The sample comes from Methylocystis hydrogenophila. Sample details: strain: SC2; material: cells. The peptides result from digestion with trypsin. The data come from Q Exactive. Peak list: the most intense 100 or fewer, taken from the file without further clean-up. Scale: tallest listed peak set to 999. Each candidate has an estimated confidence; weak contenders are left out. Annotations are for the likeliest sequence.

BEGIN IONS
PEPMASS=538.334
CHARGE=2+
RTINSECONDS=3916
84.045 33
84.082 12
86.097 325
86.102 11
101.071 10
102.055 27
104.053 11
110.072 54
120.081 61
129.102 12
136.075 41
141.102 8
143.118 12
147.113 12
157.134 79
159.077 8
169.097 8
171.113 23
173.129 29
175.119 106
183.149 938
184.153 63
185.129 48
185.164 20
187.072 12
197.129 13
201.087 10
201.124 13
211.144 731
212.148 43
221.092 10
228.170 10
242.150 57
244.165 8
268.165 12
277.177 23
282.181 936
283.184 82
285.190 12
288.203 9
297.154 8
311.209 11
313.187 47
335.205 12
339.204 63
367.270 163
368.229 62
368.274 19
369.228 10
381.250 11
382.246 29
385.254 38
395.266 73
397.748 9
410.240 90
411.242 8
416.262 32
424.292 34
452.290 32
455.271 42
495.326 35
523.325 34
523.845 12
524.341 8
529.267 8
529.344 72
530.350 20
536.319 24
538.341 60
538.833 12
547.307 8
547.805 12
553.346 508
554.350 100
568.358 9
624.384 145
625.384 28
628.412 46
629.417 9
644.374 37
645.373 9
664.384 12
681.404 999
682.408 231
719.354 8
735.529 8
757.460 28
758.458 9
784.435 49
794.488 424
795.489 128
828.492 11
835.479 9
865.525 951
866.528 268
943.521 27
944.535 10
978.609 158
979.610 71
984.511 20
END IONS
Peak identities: 175.119: y_1 +R | 288.203: y_2 +L | 385.254: y_3 +P | 553.346: y_5 +PA | 277.177: y_5++ | 624.384: y_6 +A | 681.404: y_7 +G | 794.488: y_8 +I | 397.748: y_8++ | 865.525: y_9 +A | 978.609: y_10 +L | 211.144: b_2 +PL | 282.181: b_3 +A | 395.266: b_4 +I | 452.290: b_5 +G | 523.325: b_6 +A | 368.229: y_3-NH3 | 536.319: y_5-NH3 | 664.384: y_7-NH3 | 183.149: a_2 | 367.270: a_4 | 424.292: a_5 | 495.326: a_6 | 141.102: int AP-CO | 143.118: int IG-CO | 157.134: int LA-CO | 169.097: int AP | 171.113: int IG | 185.129: int LA | 242.150: int AIG | 297.154: int GAPA | 313.187: int AIGA | 339.204: int IGAP | 86.097: imm(L/I) | 184.153: a_2 iso1 | 212.148: b_2 iso1 | 283.184: b_3 iso1 | 368.274: a_4 iso1 | 554.350: y_5 iso1 | 625.384: y_6 iso1 | 682.408: y_7 iso1 | 795.489: y_8 iso1 | 866.528: y_9 iso1 | 979.610: y_10 iso1
Best candidate: PLAIGAPAPLR
Reliability: near certain
Alternatives: none found
Mods: none
Calculated mass: 1074.6550 Da
Matched intensity: 87%
Measured neutral mass: 1074.653 Da